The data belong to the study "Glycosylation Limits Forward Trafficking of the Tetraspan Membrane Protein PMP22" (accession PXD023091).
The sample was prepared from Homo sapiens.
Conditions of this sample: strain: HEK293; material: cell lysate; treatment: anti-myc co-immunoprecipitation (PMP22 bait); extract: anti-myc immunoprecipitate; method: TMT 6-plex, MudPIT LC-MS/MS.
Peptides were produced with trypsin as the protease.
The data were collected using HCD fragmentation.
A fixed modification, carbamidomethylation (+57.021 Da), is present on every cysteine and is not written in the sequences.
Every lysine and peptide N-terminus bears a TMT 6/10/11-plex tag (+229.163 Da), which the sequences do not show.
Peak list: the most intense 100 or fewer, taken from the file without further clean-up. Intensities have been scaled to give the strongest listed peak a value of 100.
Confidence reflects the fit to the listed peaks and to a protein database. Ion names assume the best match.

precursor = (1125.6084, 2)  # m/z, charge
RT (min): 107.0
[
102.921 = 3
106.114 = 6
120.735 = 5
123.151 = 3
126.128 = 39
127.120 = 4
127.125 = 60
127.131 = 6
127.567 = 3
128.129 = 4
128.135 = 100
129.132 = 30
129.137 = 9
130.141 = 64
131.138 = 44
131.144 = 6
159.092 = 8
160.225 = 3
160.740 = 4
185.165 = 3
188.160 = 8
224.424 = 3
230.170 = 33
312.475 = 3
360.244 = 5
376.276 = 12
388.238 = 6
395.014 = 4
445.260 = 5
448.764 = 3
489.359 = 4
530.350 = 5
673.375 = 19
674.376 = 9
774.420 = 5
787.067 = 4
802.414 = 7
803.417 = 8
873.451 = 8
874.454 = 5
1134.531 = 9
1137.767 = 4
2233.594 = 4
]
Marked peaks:
| m/z | ion |
|---|---|
| 126.128 | reporter |
| 127.120 | reporter |
| 127.125 | reporter |
| 127.131 | reporter |
| 128.129 | reporter |
| 128.135 | reporter |
| 129.132 | reporter |
| 129.137 | reporter |
| 130.141 | reporter |
| 131.138 | reporter |
| 131.144 | reporter |
| 159.092 | imm W |
| 230.170 | whole tag |
| 360.244 | a2+ |
| 376.276 | y1+ |
| 388.238 | b2+ |
| 445.260 | b3+ |
| 489.359 | y2+ |
| 673.375 | b5+ |
| 674.376 | b5+ 13C |
| 774.420 | a6+ |
| 802.414 | b6+ |
| 873.451 | b7+ |
| 874.454 | b7+ 13C |
Suggested sequence: GTGLDEAMEWLVETLK
Assignment confidence: 90%
Mass error: +0.1 ppm
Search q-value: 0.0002
Order not shown by the fragments: G1-T2, L4-D5, M8-T14